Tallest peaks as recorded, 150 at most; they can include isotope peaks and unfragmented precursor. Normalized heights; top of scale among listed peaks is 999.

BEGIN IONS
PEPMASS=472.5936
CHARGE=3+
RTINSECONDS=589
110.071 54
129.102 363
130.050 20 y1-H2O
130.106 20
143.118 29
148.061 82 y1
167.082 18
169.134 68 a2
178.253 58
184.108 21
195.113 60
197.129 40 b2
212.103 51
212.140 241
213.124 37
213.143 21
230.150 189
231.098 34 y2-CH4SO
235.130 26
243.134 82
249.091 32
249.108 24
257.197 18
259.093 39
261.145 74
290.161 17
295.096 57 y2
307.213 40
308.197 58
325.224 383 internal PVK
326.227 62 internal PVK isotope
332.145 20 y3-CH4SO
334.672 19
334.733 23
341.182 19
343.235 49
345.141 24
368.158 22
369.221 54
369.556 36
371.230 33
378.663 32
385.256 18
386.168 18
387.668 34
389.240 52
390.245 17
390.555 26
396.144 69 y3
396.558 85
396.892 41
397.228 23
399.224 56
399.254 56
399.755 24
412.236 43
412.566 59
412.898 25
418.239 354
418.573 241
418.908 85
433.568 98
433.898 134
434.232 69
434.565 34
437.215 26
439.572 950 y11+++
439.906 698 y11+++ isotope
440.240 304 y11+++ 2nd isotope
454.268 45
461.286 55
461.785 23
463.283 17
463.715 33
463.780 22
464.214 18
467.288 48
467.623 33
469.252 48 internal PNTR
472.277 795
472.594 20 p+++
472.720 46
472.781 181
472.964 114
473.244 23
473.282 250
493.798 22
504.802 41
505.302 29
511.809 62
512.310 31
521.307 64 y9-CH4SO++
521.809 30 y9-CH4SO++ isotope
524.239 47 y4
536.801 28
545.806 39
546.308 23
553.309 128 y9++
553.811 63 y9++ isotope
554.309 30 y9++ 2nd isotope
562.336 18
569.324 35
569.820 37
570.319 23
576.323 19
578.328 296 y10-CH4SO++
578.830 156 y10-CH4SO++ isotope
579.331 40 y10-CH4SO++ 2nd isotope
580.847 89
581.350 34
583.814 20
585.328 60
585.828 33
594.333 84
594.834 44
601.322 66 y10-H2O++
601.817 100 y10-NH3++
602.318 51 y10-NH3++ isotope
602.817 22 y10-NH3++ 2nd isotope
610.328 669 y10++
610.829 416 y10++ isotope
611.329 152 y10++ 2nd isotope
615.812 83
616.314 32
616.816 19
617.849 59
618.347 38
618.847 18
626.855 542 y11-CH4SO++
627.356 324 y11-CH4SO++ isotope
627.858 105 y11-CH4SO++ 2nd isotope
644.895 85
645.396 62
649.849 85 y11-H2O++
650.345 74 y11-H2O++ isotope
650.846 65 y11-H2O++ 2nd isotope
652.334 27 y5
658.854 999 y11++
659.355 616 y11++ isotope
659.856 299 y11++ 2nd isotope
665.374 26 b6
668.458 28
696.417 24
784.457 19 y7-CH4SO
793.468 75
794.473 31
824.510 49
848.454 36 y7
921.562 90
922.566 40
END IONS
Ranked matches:
  VPNTRPVKKTM(+15.99)E (very high)
Calculated mass: 1414.7602 Da
Mass error: -0.9 ppm
Bonds covered: 10 of 11
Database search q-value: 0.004
Protein: Acyl-CoA dehydrogenase family member 10 (ACAD10, Q6JQN1)
Precursor neutral mass: 1414.759 Da
Cleavage: one end was not made by the enzyme

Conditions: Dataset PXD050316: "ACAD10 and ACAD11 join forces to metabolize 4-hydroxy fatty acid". This one is from Homo sapiens. Recorded for this sample: material: cell lysate affinity pull-down; extract: anti-HA pull-down. The enzyme used for digestion was Glu-C. For these measurements the instrument was Orbitrap Fusion Lumos and fragmentation was done by HCD.